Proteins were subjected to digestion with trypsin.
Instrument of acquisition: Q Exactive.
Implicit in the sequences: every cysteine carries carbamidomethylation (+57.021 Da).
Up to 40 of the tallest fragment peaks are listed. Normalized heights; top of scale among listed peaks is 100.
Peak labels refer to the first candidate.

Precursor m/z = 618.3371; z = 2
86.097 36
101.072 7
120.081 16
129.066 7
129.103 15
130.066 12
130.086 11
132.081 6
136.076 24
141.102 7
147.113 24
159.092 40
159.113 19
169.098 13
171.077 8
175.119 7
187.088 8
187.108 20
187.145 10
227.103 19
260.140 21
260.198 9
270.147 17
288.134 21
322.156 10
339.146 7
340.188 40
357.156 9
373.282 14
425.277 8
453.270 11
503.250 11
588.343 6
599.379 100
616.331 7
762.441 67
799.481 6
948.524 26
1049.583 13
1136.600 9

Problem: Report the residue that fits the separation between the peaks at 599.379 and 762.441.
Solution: The residue mass of tyrosine (Y) is 163.063, which matches the gap of 163.062.

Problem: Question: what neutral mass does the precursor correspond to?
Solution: (m/z − 1.00728) × 2 = 1234.660 Da.

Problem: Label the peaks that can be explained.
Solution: 147.113 y1; 260.198 y2; 373.282 y3; 599.379 y5; 762.441 y6; 948.524 y7; 1136.600 y9; 187.108 b2; 129.103 y1-H2O; 130.086 y1-NH3; 169.098 b2-H2O; 270.147 b3-H2O; 159.113 a2; 227.103 int(PE); 260.140 int(TW-CO); 288.134 int(TW); 340.188 int(PEL); 453.270 int(PELI); 503.250 int(YPEL); 86.097 imm. L/I; 136.076 imm. Y; 159.092 imm. W

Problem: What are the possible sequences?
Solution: VSTWYPELIK
Match probability: 99%
Alternatives: none in contention

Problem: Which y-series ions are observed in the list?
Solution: y1, y2, y3, y5, y6, y7 and y9.

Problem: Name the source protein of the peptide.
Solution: AB hydrolase-1 domain-containing protein (FUG_LOCUS103955, A0A2H3FI18, Gibberella zeae), residues 125 to 134.

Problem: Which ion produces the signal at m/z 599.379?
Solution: That peak, m/z 599.379, is y5: the last 5 residues (PELIK), charge 1+.

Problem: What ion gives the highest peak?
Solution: The ion y5 accounts for m/z 599.379: the last 5 residues (PELIK), charge 1+.